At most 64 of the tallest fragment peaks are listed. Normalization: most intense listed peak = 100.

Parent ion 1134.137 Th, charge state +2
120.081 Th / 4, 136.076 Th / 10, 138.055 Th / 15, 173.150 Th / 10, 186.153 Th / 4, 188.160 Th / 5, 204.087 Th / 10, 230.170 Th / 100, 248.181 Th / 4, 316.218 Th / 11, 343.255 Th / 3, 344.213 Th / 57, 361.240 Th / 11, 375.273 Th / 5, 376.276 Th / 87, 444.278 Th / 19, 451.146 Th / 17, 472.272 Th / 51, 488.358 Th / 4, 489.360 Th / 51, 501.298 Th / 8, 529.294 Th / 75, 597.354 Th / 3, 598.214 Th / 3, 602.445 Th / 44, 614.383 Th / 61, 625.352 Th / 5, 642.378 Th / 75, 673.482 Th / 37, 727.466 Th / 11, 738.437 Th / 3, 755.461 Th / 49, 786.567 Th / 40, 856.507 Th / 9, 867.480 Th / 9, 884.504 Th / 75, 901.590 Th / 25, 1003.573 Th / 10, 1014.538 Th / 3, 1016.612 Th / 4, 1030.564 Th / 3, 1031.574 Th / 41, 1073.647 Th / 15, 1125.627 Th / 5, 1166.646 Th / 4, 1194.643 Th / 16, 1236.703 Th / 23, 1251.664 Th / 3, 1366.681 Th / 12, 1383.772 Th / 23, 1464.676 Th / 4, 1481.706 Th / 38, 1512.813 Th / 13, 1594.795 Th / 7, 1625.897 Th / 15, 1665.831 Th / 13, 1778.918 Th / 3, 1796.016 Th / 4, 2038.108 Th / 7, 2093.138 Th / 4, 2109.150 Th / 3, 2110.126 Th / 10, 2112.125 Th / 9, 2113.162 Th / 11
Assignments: 376.276 y1; 489.360 y2; 602.445 y3; 673.482 y4; 786.567 y5; 901.590 y6; 1016.612 y7; 1073.647 y8; 1236.703 y9; 1383.772 y10; 1512.813 y11; 1625.897 y12; 1796.016 y14; 344.213 b1; 472.272 b2; 529.294 b3; 642.378 b4; 755.461 b5; 884.504 b6; 1031.574 b7; 1194.643 b8; 1251.664 b9; 1366.681 b10; 1481.706 b11; 1594.795 b12; 1665.831 b13; 1778.918 b14; 625.352 b4-NH3; 738.437 b5-NH3; 867.480 b6-NH3; 1014.538 b7-NH3; 1464.676 b11-NH3; 316.218 a1; 444.278 a2; 501.298 a3; 614.383 a4; 727.466 a5; 856.507 a6; 1003.573 a7; 1166.646 a8; 1125.627 precursor-NH3^2; 451.146 int. YGDD; 120.081 imm. F; 136.076 imm. Y; 230.170 tag ion
Likeliest peptide: [TMT6plex]-NQGILEFYGDDIALLK[TMT6plex] (confidence 0.99)
Molecular formula: C99[13C]8H169N21[15N]2O30; Share of listed intensity explained: 91%; From protein: Complement C2 (C2, P06681); Residues: 551-566; Precursor neutral mass: 2266.259 Da

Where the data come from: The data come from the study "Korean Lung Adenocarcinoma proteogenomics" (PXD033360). The sample is from Homo sapiens. The sample: material: lung tissue; clinical group: never-smoker lung adenocarcinoma without EGFR or ALK alteration; extract: tryptic peptides, high-pH reversed-phase fraction, global proteome; fraction: 19. Digestion: trypsin. Instrument and fragmentation method: Q Exactive, HCD.